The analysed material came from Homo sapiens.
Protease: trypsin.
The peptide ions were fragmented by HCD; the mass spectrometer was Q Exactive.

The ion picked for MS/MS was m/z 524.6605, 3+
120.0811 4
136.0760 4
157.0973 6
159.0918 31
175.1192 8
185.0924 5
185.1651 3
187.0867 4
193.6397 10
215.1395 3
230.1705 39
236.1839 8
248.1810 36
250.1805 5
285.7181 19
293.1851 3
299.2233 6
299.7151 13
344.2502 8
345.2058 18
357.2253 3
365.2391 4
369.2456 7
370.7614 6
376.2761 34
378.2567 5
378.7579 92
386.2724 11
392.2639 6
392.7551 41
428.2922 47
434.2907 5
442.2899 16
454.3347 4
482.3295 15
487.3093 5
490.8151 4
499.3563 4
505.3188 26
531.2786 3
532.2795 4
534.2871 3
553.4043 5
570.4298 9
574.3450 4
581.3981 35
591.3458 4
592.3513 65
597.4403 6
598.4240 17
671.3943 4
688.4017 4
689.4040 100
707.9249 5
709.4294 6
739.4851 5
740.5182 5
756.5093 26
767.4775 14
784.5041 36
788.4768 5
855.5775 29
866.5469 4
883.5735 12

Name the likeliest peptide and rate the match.
[TMT6plex]-RLVWVPSEK[TMT6plex]
Conf.: confident

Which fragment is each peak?
689.4040,y(4)
592.3513,y(3)
392.7551,b(4)^2
230.1705,tag ion
784.5041,b(4)
581.3981,b(3)-NH3
376.2761,y(1)
159.0918,immonium W
855.5775,a(5)
756.5093,a(4)
505.3188,y(2)
345.2058,y(4)^2
598.4240,b(3)
442.2899,b(5)^2
482.3295,b(2)-NH3
767.4775,b(4)-NH3
299.7151,b(3)^2
883.5735,b(5)
386.2724,b(1)
193.6397,b(1)^2
570.4298,a(3)
157.0973,internal-PS-CO
487.3093,y(2)-H2O
185.0924,internal-PS
250.1805,b(2)^2
788.4768,y(5)
671.3943,y(4)-H2O
866.5469,b(5)-NH3
574.3450,y(3)-H2O
499.3563,b(2)
490.8151,b(6)^2